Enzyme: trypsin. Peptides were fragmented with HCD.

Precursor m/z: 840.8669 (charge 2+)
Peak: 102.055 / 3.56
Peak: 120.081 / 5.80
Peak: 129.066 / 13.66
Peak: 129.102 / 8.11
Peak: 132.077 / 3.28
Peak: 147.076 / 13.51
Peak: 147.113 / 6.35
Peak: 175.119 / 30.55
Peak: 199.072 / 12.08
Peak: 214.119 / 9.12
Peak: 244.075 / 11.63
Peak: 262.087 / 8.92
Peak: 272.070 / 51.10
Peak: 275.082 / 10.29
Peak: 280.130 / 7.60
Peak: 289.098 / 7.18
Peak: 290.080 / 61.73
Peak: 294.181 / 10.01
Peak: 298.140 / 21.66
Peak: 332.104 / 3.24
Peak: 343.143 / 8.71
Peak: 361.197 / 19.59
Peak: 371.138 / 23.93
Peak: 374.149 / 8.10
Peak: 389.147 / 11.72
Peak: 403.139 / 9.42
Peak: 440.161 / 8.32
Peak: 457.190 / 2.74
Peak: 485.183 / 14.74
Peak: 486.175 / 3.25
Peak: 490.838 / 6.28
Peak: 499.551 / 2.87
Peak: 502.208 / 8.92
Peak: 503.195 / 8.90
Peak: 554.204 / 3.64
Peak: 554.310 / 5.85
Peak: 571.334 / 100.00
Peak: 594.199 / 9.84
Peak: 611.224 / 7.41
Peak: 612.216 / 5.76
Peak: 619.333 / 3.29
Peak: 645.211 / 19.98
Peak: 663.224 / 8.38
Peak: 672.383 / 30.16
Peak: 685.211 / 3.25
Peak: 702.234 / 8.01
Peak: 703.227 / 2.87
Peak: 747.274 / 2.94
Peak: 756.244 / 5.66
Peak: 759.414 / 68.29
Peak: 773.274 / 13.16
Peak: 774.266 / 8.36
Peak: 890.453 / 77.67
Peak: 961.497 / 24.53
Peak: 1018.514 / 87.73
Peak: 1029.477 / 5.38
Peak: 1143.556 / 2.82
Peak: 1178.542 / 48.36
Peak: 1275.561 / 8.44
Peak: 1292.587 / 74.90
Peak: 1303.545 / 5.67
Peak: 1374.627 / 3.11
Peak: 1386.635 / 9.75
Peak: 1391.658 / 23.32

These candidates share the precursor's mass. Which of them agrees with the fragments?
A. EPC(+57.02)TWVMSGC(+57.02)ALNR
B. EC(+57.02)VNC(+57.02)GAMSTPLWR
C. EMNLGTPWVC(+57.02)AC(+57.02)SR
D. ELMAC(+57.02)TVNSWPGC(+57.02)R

EC(+57.02)VNC(+57.02)GAMSTPLWR (B). Matching the b and y ions to the spectrum gives 1 for A, 15 for B, 1 for C and 1 for D.

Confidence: 0.99
Marked peaks:
* 175.119 = y1
* 361.197 = y2
* 571.334 = y4
* 672.383 = y5
* 759.414 = y6
* 890.453 = y7
* 961.497 = y8
* 1018.514 = y9
* 1178.542 = y10
* 1292.587 = y11
* 1391.658 = y12
* 290.080 = b2
* 389.147 = b3
* 503.195 = b4
* 663.224 = b5
* 554.310 = y4-NH3
* 1275.561 = y11-NH3
* 1374.627 = y12-NH3
* 272.070 = b2-H2O
* 371.138 = b3-H2O
* 485.183 = b4-H2O
* 645.211 = b5-H2O
* 702.234 = b6-H2O
* 773.274 = b7-H2O
* 102.055 = a1
* 262.087 = a2
* 129.066 = internal-GA
* 214.119 = internal-VN
* 275.082 = internal-NC(+57.02)
* 289.098 = internal-C(+57.02)GA
* 332.104 = internal-NC(+57.02)G
* 374.149 = internal-C(+57.02)VN
* 403.139 = internal-NC(+57.02)GA